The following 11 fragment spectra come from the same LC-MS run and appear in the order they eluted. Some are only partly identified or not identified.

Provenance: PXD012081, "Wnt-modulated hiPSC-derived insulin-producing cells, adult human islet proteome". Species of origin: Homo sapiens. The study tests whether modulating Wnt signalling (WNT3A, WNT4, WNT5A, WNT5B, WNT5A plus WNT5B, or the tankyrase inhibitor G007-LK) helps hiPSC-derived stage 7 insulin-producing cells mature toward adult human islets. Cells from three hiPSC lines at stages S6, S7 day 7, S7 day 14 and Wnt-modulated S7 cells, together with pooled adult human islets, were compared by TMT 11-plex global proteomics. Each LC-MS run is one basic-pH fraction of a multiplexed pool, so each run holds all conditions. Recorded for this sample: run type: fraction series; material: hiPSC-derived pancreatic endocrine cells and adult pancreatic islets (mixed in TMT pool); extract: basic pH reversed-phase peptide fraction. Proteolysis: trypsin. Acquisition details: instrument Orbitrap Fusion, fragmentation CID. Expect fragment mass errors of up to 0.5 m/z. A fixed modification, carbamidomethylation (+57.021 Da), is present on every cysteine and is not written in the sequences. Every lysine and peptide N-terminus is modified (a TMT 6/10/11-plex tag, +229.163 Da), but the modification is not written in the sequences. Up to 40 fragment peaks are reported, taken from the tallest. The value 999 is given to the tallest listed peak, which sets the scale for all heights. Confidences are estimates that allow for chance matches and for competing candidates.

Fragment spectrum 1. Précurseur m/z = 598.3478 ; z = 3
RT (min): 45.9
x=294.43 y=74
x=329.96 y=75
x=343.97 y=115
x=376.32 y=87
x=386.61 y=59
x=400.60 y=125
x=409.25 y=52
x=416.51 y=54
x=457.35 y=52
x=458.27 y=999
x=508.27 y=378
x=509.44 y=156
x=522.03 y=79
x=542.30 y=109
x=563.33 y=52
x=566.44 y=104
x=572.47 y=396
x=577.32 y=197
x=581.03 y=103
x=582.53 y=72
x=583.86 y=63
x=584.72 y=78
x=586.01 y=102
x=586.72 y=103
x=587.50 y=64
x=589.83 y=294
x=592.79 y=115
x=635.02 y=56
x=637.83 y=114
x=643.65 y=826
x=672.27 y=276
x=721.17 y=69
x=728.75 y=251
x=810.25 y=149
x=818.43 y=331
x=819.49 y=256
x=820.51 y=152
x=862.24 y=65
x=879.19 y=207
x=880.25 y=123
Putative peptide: KVIDQQN[+0.9840]GLYR
Estimated confidence: near certain, 98%
Ions assigned: b1(2+) (294.43), b2(2+) (343.97), y6(2+) (376.32), b3(2+) (400.60), b4(2+) (458.27), y4 (508.27), y4 M+1 (509.44), b5(2+) (522.03), b6(2+) (586.01), b7(2+) (643.65), b8(2+) (672.27), b9(2+) (728.75), b10(2+) (810.25)

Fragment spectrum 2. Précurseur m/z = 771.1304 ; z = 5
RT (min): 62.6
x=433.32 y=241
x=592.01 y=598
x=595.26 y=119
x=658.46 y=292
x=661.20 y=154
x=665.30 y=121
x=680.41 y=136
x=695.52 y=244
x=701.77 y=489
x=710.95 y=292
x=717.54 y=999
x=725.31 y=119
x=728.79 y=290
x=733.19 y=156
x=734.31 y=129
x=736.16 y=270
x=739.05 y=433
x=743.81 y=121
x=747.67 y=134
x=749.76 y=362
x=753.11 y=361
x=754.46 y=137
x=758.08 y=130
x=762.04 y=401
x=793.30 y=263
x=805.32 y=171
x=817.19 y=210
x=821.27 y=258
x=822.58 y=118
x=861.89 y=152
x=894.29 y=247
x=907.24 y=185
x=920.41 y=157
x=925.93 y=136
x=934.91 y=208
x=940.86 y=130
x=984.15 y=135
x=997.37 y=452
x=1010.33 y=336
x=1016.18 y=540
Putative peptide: GQWGFPSCRPCVCNGHADECNTHTGACLGCR as its M+1 isotope
Estimated confidence: likely, 75%
Other contenders: GQWGFPSCRPCVCN[+0.9840]GHADECNTHTGACLGCR, long shot, 10%
A deamidated peptide is hard to tell from a heavier isotope of the unmodified one.
Ions assigned, taking the likeliest candidate: y5 (665.30), b10(2+) (701.77), y6 (736.16), y7 (793.30), b5 (805.32), y8 (894.29), b15(2+) (997.37), y26(3+) (1016.18)

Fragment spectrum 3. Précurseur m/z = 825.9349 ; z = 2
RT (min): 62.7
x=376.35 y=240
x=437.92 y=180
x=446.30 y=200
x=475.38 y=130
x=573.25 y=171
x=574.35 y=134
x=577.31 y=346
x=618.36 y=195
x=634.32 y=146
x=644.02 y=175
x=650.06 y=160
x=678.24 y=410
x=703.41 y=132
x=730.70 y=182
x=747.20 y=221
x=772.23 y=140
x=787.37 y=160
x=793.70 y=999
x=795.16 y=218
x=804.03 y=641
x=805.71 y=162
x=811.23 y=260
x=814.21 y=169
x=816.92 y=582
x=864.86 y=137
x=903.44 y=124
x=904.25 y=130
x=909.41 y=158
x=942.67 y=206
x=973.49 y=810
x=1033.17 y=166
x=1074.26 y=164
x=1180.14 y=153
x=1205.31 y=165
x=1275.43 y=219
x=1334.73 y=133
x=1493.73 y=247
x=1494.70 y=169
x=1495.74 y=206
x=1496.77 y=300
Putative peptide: SEMTPEELQ[+0.9840]K
Estimated confidence: near certain, 98%
Ions assigned: y1 (376.35), b2 (446.30), b3 (577.31), y3 (618.36), b4 (678.24), y4 (747.20), p-H2O(2+) (816.92), b6 (904.25), y6 (973.49), b7 (1033.17), b9 (1275.43), y9 (1334.73)

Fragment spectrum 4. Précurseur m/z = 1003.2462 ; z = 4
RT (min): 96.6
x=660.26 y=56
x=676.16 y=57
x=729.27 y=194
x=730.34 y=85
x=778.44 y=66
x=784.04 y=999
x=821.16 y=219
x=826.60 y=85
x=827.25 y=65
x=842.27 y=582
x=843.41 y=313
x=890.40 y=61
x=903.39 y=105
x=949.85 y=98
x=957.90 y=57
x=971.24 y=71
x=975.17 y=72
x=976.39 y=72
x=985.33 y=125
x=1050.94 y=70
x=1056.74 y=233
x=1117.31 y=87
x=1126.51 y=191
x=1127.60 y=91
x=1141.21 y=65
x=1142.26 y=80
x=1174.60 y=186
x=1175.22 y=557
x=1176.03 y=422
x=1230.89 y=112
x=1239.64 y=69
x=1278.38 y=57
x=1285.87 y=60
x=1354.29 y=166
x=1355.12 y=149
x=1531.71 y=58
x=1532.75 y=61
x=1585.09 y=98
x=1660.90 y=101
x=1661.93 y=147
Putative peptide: NQQEIPSYLNDEPPEGSMKDHPQQQPGMLSR as its M+1 isotope
Estimated confidence: very likely, 85%
Ions assigned: y6 (660.26), y16(3+) (676.16), b4 (729.27), b4 M+1 (730.34), y19(3+) (784.04), b5 (842.27), b5 M+1 (843.41), y22(3+) (903.39), y15(2+) (985.33), y26(3+) (1056.74), b25(3+) or y18-H2O(2+) (1117.31), y18(2+) (1126.51), y19(2+) (1175.22), y20-H2O(2+) or y20-NH3(2+) (1230.89), y20(2+) (1239.64), y11 (1278.38), y22(2+) (1354.29), b11 (1531.71), b11 M+1 (1532.75), b12 (1660.90)

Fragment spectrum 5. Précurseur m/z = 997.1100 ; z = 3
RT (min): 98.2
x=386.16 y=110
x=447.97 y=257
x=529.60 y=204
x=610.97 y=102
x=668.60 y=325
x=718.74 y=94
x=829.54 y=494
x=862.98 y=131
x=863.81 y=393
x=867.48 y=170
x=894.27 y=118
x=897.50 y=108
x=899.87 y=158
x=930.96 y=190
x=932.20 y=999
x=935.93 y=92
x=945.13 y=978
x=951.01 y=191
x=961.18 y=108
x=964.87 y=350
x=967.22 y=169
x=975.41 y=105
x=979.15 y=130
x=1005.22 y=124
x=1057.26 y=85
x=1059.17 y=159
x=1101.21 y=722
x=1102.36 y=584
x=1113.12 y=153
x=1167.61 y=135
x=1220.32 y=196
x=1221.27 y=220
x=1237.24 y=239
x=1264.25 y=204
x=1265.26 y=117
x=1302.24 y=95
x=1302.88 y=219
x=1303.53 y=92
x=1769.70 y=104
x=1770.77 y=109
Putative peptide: IVHSLDYYN[+0.9840]TCEYPNEDEMPNR
Estimated confidence: likely, 80%
Ions assigned: y3 (386.16), b6(2+) (447.97), b7(2+) (529.60), b8(2+) (610.97), b9(2+) (668.60), b10(2+) (718.74), b12(2+) (863.81), b6 (894.27), b13-H2O(2+) (935.93), b13(2+) (945.13), y15(2+) (967.22), b7 (1057.26), y9 (1101.21), y9 M+1 (1102.36), b8 (1220.32), b18(2+) (1237.24), y10 (1264.25), y10 M+1 (1265.26), b19(2+) (1302.88), y14 (1769.70), y14 M+1 (1770.77)

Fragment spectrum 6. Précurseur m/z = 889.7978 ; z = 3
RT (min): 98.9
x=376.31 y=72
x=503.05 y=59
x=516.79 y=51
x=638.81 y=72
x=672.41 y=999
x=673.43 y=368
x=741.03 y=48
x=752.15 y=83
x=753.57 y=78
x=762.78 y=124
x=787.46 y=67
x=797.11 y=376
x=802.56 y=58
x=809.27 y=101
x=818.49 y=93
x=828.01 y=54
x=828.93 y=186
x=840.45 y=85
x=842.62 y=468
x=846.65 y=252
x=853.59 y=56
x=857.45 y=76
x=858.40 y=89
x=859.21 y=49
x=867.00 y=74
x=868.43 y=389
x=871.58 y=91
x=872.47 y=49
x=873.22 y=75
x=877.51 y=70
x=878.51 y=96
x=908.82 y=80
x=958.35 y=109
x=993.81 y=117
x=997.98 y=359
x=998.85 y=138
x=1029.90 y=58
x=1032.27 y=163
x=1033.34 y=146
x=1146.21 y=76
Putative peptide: EKCGVPFSCCVPDPAQK as its M+1 isotope
Estimated confidence: near certain, 99%
Ions assigned: y1 (376.31), b5(2+) (516.79), b7(2+) (638.81), y4 (672.41), y4 M+1 (673.43), b9-H2O(2+) (753.57), b9(2+) (762.78), y5 (787.46), b10(2+) (842.62), b3-H2O or y13-H2O(2+) (858.40), b13(2+) (997.98)

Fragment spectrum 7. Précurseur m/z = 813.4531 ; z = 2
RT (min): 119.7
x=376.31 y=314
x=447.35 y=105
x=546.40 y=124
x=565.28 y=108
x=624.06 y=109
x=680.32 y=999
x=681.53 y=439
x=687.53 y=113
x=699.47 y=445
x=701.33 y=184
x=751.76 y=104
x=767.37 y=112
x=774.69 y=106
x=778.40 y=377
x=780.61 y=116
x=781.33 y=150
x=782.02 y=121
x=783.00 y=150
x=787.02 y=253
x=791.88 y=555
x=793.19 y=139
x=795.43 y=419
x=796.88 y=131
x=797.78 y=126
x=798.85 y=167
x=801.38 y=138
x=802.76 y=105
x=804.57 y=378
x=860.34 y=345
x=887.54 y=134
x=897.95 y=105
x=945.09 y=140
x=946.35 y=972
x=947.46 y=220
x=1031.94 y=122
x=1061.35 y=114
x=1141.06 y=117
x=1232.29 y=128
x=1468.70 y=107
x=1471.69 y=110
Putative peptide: GMFN[+0.9840]SALEVAK
Estimated confidence: near certain, 98%
Ions assigned: y1 (376.31), y2 (447.35), y3 (546.40), b3 (565.28), b4 (680.32), b5 (767.37), p-H2O(2+) (804.57), y7 (946.35), y7 M+1 (947.46)

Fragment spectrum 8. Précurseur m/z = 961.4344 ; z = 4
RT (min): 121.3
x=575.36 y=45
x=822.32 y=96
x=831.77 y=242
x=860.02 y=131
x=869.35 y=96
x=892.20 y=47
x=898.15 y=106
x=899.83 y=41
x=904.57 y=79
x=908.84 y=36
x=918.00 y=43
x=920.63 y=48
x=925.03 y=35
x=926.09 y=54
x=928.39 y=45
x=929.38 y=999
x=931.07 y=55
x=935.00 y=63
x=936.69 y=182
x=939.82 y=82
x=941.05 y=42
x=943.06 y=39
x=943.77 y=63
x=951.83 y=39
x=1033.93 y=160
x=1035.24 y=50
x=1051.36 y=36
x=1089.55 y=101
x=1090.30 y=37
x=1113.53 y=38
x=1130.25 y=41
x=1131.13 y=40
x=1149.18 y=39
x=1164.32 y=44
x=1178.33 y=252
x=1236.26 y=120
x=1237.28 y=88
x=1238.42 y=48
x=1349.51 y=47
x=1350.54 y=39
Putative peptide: GWTCPSPDSTREDLAYCEHLSDSQEDITWR as its M+2 isotope
Estimated confidence: near certain, 98%
Ions assigned: b19(3+) (831.77), b13(2+) (860.02), b21(3+) (898.15), y7-H2O (929.38), b15(2+) (951.83), b16(2+) (1033.93), b26(3+) (1089.55), b18(2+) (1178.33), y10 (1236.26), y10 M+1 (1237.28), y11 (1349.51), y11 M+1 (1350.54)

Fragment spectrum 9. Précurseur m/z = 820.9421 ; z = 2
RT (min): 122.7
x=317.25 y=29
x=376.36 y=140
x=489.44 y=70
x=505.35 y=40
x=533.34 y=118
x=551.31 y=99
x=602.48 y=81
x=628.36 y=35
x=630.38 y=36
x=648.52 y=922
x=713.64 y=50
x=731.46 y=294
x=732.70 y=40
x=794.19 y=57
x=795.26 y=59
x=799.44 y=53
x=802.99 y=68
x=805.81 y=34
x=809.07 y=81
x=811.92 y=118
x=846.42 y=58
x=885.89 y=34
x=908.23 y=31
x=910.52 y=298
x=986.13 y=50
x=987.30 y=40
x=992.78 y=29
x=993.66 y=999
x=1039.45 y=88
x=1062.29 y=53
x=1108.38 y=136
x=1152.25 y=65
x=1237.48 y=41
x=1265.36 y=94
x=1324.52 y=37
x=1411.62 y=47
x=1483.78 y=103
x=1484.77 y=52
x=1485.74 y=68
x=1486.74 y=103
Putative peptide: SSEN[+0.9840]FDELLK
Estimated confidence: near certain, 99%
Ions assigned: b1 (317.25), y1 (376.36), y2 (489.44), a3 (505.35), b3 (533.34), y3 (602.48), b4-H2O (630.38), b4 (648.52), y4-H2O (713.64), y4 (731.46), b5 (795.26), p-H2O(2+) (811.92), y5 (846.42), b6 (910.52), y6 (993.66), b7 (1039.45), y7 (1108.38), b9 (1265.36), y9 (1324.52)

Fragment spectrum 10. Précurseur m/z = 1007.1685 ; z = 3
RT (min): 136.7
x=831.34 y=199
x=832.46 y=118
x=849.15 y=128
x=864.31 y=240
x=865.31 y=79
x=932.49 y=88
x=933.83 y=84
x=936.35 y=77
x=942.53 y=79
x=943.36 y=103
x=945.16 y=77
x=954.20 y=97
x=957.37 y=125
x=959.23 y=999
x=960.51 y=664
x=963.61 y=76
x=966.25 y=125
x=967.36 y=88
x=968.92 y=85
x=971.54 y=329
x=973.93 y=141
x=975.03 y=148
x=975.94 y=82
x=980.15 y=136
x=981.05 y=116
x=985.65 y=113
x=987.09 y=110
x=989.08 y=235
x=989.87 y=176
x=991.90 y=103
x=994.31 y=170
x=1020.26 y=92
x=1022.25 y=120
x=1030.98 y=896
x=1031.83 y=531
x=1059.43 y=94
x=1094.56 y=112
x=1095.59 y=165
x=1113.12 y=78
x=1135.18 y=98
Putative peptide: SGTQDIQPGPLFN[+0.9840]NNADGVATDITSTR
Estimated confidence: long shot, 20%
Other contenders: SGTQDIQPGPLFNN[+0.9840]NADGVATDITSTR, long shot, 15%; SGTQDIQPGPLFNNN[+0.9840]ADGVATDITSTR, long shot, 15%; SGTQDIQPGPLFNNNADGVATDITSTR as its M+1 isotope, long shot, 15%
Ions assigned, taking the likeliest candidate: b6 (831.34), b6 M+1 (832.46), y8 (864.31), y8 M+1 (865.31), y18(2+) (954.20), b7 (959.23), y9 (963.61), y20(2+) (1030.98)

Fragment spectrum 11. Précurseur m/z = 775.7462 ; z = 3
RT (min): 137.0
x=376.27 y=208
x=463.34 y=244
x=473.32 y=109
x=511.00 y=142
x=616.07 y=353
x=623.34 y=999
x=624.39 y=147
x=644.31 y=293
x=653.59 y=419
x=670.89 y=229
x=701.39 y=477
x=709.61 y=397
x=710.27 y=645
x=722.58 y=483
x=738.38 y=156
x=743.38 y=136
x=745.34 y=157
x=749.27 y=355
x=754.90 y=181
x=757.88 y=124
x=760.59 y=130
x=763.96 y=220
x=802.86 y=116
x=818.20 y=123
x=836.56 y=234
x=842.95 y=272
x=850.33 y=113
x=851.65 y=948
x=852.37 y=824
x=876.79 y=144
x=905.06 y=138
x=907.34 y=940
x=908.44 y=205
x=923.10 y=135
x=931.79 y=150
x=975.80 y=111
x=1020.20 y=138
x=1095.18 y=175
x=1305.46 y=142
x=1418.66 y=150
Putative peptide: VFDGTSSN[+0.9840]GPLLGQVCSK
Estimated confidence: very likely, 95%
Ions assigned: y1 (376.27), y2 (463.34), y7(2+) (511.00), y9(2+) (616.07), y3 (623.34), y3 M+1 (624.39), y10(2+) or b11-H2O(2+) (644.31), b11(2+) (653.59), b12(2+) (710.27), y4 (722.58), b13(2+) (738.38), y12(2+) (745.34), b5 (749.27), b14(2+) (802.86), b6 (836.56), b15-H2O(2+) (842.95), y5 (850.33), b15(2+) (851.65), y6 (907.34), y6 M+1 (908.44), b16-H2O(2+) (923.10), b16(2+) (931.79), b17(2+) (975.80), b11 (1305.46), b12 (1418.66)